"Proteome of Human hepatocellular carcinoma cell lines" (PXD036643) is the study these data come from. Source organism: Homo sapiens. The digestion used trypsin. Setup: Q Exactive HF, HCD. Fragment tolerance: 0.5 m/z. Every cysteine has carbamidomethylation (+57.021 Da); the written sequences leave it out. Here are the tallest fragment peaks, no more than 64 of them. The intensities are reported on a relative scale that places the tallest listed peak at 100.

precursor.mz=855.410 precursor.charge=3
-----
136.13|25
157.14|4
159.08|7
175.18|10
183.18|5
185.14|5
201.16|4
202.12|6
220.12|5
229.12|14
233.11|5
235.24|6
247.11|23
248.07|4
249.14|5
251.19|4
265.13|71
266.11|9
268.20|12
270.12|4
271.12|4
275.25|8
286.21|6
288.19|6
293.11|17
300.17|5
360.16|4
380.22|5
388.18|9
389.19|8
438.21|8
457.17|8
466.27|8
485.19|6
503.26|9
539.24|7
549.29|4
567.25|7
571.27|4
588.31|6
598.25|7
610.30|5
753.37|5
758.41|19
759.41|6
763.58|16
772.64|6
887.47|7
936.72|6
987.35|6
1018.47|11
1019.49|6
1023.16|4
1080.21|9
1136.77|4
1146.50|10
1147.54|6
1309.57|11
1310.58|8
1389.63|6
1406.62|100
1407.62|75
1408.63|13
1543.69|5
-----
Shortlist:
* EYLDATGGTLHPYQMEGLNWLR (very strong)
Calculated mass: 2563.2166 Da; Backbone bonds with an ion: 13 of 21; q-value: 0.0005; Species: Homo sapiens; Specificity: one end was not made by the enzyme; Order taken from the database: E1-Y2, D4-T6, G7-L10, G17-L18, N19-W20
Ion assignments: 175.18 y_1 | 288.19 y_2 | 588.31 y_4 | 758.41 y_6 | 887.47 y_7 | 1018.47 y_8 | 1146.50 y_9 | 1309.57 y_10 | 1406.62 y_11 | 1543.69 y_12 | 772.64 y_12^2+ | 936.72 y_16^2+ | 1080.21 y_19^2+ | 1136.77 y_20^2+ | 293.11 b_2 | 157.14 y_1-H2O | 270.12 y_2-H2O | 457.17 y_3-NH3 | 1389.63 y_11-NH3 | 763.58 y_12-H2O^2+ | 388.18 b_3-H2O | 503.26 b_4-H2O | 265.13 a_2 | 136.13 imm. Y | 159.08 imm. W | 759.41 y_6 isotope | 1019.49 y_8 isotope | 1147.54 y_9 isotope | 1310.58 y_10 isotope | 1407.62 y_11 isotope